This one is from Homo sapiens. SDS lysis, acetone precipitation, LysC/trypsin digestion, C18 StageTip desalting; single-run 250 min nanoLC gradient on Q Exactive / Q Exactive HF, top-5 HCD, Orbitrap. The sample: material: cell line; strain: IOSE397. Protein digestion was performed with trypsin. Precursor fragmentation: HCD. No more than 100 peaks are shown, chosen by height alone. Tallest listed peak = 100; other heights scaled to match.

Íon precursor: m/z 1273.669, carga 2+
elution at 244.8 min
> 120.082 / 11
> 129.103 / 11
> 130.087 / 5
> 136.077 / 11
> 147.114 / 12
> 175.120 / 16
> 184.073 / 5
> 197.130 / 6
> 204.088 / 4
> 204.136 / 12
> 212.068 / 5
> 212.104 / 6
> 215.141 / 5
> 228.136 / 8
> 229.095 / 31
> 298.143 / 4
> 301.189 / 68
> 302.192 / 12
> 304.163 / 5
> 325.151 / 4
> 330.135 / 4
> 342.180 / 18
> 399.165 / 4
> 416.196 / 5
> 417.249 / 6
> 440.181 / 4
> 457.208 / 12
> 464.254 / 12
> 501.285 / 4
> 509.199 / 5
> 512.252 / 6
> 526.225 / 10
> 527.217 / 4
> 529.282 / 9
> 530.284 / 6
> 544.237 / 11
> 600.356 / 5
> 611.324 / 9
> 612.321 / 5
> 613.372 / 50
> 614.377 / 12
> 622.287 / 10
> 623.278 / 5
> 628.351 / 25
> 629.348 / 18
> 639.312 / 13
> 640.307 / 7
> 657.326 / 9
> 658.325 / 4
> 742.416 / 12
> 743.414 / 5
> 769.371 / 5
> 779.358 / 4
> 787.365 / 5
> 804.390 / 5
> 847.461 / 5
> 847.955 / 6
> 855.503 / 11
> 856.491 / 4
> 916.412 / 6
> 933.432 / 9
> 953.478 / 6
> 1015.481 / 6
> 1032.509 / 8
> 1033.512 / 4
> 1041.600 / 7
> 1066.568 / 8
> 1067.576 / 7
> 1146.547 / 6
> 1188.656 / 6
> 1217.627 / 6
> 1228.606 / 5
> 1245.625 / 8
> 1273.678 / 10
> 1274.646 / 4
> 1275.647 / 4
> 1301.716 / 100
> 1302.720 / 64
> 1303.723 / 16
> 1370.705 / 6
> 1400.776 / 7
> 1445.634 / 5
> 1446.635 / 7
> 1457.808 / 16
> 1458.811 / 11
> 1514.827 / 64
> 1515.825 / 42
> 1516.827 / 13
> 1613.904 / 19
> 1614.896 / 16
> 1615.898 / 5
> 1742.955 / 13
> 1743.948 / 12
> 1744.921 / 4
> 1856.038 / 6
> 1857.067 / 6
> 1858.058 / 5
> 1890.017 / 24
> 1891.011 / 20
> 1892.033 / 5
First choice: NNIDSIFEVGGVPYSVLEPVLER
Probability: 99%
Molecular formula: C115H180N28O37; Monoisotopic mass: 2545.3064 Da; Taxon: Homo sapiens; Neutral mass: 2545.323 Da; Order not fixed by the main ion series: P13-Y14, S15-V16, P19-V20
Marked peaks: y11 = 1301.716, y11 isotope = 1302.720, y14 = 1514.827, y5 = 613.372, y14 isotope = 1515.825, b2 = 229.095, y17 = 1890.017, y17 isotope = 1891.011, y15 = 1613.904, b3 = 342.180, y1 = 175.120, y13 = 1457.808, y15 isotope = 1614.896, y11 2nd isotope = 1303.723, y16 = 1742.955, b6-H2O = 639.312, y14 2nd isotope = 1516.827, y16 isotope = 1743.948, y6 = 742.416, b4 = 457.208, y5 isotope = 614.377, immonium Y = 136.077, b5 = 544.237, immonium F = 120.082, y7 = 855.503, y13 isotope = 1458.811, b5-H2O = 526.225, parent^2 = 1273.678, b6 = 657.326, b8 = 933.432, b9 = 1032.509, b12 = 1245.625, NI internal = 228.136, b6-NH3 = 640.307, y12 = 1400.776, y9 = 1041.600, b9-NH3 = 1015.481, y3 = 417.249, b8-NH3 = 916.412, a12 = 1217.627, b11 = 1146.547, VP internal = 197.130, b7-NH3 = 787.365, b7 = 804.390, b12-NH3 = 1228.606, y15 2nd isotope = 1615.898, b2-NH3 = 212.068, y6 isotope = 743.414, y2 = 304.163, b4-NH3 = 440.181, b9 isotope = 1033.512, b3-NH3 = 325.151, b5-NH3 = 527.217, b6 isotope = 658.325